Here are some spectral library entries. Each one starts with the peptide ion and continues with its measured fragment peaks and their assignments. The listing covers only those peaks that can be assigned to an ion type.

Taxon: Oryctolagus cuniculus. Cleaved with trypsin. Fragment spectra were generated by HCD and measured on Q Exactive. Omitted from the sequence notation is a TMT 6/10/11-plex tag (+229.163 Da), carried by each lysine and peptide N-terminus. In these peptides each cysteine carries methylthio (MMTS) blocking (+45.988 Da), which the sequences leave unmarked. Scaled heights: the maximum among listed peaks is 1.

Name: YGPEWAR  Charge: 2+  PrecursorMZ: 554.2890
112.087[0.10] [immonium R-NH3]
136.076[0.16] [immonium Y]
158.092[0.24] [y1-NH3+]
159.091[0.64] [immonium W]
175.119[1.00] [y1+]
227.102[0.16] [int. PE]
229.129[0.13] [y2-NH3+]
230.170[0.71] [whole tag]
246.155[0.07] [y2+]
284.124[0.15] [int. GPE]
365.238[0.15] [a1+]
393.232[0.23] [b1+]
432.234[0.25] [y3+]
450.254[0.23] [b2+]
648.354[0.21] [a4+]
658.329[0.09] [y5+]
676.350[0.35] [b4+]
715.352[0.25] [y6+]
834.437[0.20] [a5+]
862.429[0.13] [b5+]
Match confidence: very likely, 90%

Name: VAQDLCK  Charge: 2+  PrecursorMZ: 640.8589
230.170[1.00] [whole tag]
301.244[0.26] [a1+]
329.238[0.30] [b1+]
376.275[0.18] [y1+]
400.276[0.19] [b2+]
500.339[0.04] [a3+]
525.272[0.16] [y2+]
528.336[0.06] [b3+]
638.357[0.19] [y3+]
643.361[0.28] [b4+]
753.383[0.14] [y4+]
756.447[0.08] [b5+]
881.437[0.04] [y5+]
952.478[0.16] [y6+]
Match confidence: near certain, 99%

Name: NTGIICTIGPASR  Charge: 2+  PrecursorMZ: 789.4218
112.087[0.16] [immonium R-NH3]
141.102[0.08] [int. PA-CO]
155.081[0.22] [int. GP]
157.108[0.04] [y1-H2O+]
158.092[0.20] [y1-NH3+]
159.076[0.03] [int. TG]
169.097[0.13] [int. PA]
175.119[0.64] [y1+]
226.118[0.14] [int. GPA]
230.170[1.00] [whole tag]
245.124[0.22] [y2-NH3+]
256.129[0.08] [int. PAS]
262.150[0.09] [y2+]
263.088[0.04] [int. IC]
272.160[0.06] [int. TGI]
313.151[0.10] [int. GPAS]
316.161[0.07] [y3-NH3+]
316.217[0.26] [a1+]
344.213[0.67] [b1+]
346.125[0.06] [int. ICT-H2O]
364.137[0.05] [int. ICT]
413.214[0.29] [y4-NH3+]
417.265[0.21] [a2+]
421.156[0.04] [int. CTIG]
430.240[0.16] [y4+]
445.261[0.23] [b2+]
470.235[0.43] [y5-NH3+]
474.286[0.07] [a3+]
484.271[0.05] [b3-H2O+]
487.262[0.28] [y5+]
502.281[0.47] [b3+]
583.320[0.05] [y6-NH3+]
587.370[0.24] [a4+]
600.346[0.19] [y6+]
615.366[0.64] [b4+]
700.455[0.08] [a5+]
701.396[0.13] [y7+]
728.449[0.35] [b5+]
780.416[0.14] [prec-H2O++]
780.911[0.22] [prec-NH3++]
849.449[0.03] [a6+]
850.391[0.21] [y8+]
877.446[0.20] [b6+]
950.497[0.08] [a7+]
960.480[0.11] [b7-H2O+]
963.473[0.25] [y9+]
978.493[0.34] [b7+]
1073.572[0.03] [b8-H2O+]
1076.557[0.10] [y10+]
1091.575[0.09] [b8+]
1133.581[0.22] [y11+]
1148.601[0.14] [b9+]
1234.625[0.21] [y12+]
Match confidence: near certain, 99%

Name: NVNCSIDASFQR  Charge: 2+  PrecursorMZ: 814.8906
112.087[0.12] [immonium R-NH3]
120.081[0.60] [immonium F]
158.092[0.10] [y1-NH3+]
175.119[0.65] [y1+]
230.170[0.93] [whole tag]
276.133[0.12] [int. FQ]
286.151[0.21] [y2-NH3+]
303.176[0.14] [y2+]
316.149[0.10] [int. SID]
316.217[0.21] [a1+]
344.213[0.79] [b1+]
415.286[0.24] [a2+]
443.280[0.35] [b2+]
465.149[0.07] [int. CSID]
557.323[0.38] [b3+]
608.314[1.00] [y5+]
706.318[0.11] [b4+]
723.341[0.13] [y6+]
775.339[0.16] [b5-H2O+]
793.351[0.24] [b5+]
923.456[0.09] [y8+]
1004.432[0.12] [b7-NH3+]
1021.462[0.29] [b7+]
1072.453[0.09] [y9+]
1179.522[0.11] [b9+]
1186.490[0.18] [y10+]
Match confidence: near certain, 99%

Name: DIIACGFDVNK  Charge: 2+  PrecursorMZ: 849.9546
120.081[0.06] [immonium F]
230.170[1.00] [whole tag]
345.197[0.96] [b1+]
376.276[0.26] [y1+]
430.285[0.33] [a2+]
458.281[0.47] [b2+]
473.291[0.06] [y2-NH3+]
490.318[0.22] [y2+]
543.369[0.12] [a3+]
571.365[0.38] [b3+]
589.387[0.25] [y3+]
642.402[0.25] [b4+]
704.409[0.06] [y4+]
791.405[0.08] [b5+]
995.479[0.06] [b7+]
1057.502[0.08] [y7+]
1110.513[0.21] [b8+]
1128.533[0.15] [y8+]
1241.615[0.06] [y9+]
1354.698[0.06] [y10+]
Match confidence: near certain, 99%